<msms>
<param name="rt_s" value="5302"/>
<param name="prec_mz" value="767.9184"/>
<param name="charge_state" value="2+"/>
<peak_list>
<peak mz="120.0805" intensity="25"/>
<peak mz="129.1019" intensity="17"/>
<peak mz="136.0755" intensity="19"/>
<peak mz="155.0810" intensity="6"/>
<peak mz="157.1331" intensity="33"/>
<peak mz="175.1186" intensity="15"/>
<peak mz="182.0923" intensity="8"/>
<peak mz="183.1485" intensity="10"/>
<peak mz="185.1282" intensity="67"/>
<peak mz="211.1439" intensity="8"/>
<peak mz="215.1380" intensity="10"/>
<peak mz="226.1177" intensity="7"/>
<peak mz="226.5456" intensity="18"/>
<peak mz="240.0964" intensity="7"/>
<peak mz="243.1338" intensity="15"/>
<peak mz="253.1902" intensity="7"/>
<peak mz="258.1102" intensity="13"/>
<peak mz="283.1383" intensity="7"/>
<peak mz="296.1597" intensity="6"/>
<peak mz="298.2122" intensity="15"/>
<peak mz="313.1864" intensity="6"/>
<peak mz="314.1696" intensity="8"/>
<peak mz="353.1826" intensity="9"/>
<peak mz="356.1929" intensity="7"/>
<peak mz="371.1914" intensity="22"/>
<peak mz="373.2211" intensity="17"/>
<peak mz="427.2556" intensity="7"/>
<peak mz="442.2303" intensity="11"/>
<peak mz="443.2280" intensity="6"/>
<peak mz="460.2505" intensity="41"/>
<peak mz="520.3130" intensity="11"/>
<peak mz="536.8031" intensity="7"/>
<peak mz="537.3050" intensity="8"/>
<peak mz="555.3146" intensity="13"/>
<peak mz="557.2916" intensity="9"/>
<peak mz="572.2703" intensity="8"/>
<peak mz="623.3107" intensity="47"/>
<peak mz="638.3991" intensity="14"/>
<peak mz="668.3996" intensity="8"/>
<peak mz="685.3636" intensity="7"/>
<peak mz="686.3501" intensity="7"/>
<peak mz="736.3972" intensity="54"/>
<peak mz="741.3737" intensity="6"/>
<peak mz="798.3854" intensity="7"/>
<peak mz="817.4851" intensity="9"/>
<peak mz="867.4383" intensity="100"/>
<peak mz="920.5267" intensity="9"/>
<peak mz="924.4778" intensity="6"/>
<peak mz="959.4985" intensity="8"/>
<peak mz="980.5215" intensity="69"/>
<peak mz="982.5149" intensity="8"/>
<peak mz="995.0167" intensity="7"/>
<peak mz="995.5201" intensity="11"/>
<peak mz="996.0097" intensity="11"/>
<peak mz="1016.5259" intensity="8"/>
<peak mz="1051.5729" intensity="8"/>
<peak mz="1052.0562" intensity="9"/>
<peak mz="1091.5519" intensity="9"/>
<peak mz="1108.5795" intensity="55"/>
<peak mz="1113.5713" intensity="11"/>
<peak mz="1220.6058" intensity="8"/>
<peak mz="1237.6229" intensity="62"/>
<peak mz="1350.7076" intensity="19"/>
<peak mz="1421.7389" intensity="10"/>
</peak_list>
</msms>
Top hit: IAIEQLMLYSPTR 99%
Modifications: none; Chemical formula: C69H115N17O20S; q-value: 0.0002; Species: Fervidobacterium pennivorans
Matched peaks: 136.08 -> immonium Y, 157.13 -> a2+, 175.12 -> y1+, 185.13 -> b2+, 215.14 -> int. IE-CO, 240.10 -> int. EQ-H2O, 243.13 -> int. IE, 258.11 -> int. EQ, 296.16 -> int. AIE-H2O, 298.21 -> b3+, 314.17 -> int. AIE, 353.18 -> int. IEQ-H2O, 356.19 -> y3-NH3+, 371.19 -> int. IEQ, 373.22 -> y3+, 427.26 -> b4+, 442.23 -> int. AIEQ, 443.23 -> y4-NH3+, 460.25 -> y4+, 537.31 -> b5-H2O+, 555.31 -> b5+, 623.31 -> y5+, 668.40 -> b6+, 736.40 -> y6+, 867.44 -> y7+, 980.52 -> y8+, 1091.55 -> y9-NH3+, 1108.58 -> y9+, 1220.61 -> y10-NH3+, 1237.62 -> y10+, 1350.71 -> y11+, 1421.74 -> y12+
Likely co-fragmented peptide: RVPTALPQGLLGYDPSLPLYK (3+), giving 520.31 -> y4+, 638.40 -> b6+, 817.49 -> y7+, 920.53 -> b9+

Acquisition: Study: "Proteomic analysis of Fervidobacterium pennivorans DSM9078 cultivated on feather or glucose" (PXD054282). The sample is from Fervidobacterium pennivorans DSM 9078. Experimental condition: strain: DSM 9078; genome: CP003260. The digestion used trypsin. MS instrument: Orbitrap Exploris 480.